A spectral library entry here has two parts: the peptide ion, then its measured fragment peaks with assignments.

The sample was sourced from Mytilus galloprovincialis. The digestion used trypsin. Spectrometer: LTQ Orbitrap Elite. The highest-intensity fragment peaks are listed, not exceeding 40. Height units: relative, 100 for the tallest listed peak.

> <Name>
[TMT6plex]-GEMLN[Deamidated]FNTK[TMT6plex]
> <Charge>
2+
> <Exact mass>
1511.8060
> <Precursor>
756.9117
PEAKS
120.081 (I=3) Imm-F
173.149 (I=4)
186.153 (I=5)
188.160 (I=5)
230.170 (I=60) cleaved tag
251.248 (I=78)
253.242 (I=100)
253.254 (I=66)
255.249 (I=65)
255.261 (I=70)
257.256 (I=43)
259.197 (I=4) a1
259.262 (I=41)
259.274 (I=38)
287.192 (I=8) b1
376.276 (I=15) y1
388.240 (I=14) a2
416.235 (I=32) b2
477.324 (I=10) y2
519.280 (I=14) a3
547.275 (I=26) b3
591.366 (I=8) y3
632.364 (I=10) a4
660.358 (I=13) b4
677.386 (I=2)
678.368 (I=6)
703.401 (I=3)
738.436 (I=22) y4
775.387 (I=42) b5
853.462 (I=14) y5
894.450 (I=4)
922.456 (I=4) b6
966.534 (I=3)
1036.496 (I=4) b7
1339.668 (I=2)
1355.669 (I=2)
1357.704 (I=4)
1358.698 (I=6)
1359.673 (I=2)
1512.808 (I=5) prec
$$$$
Assignment confidence: 0.99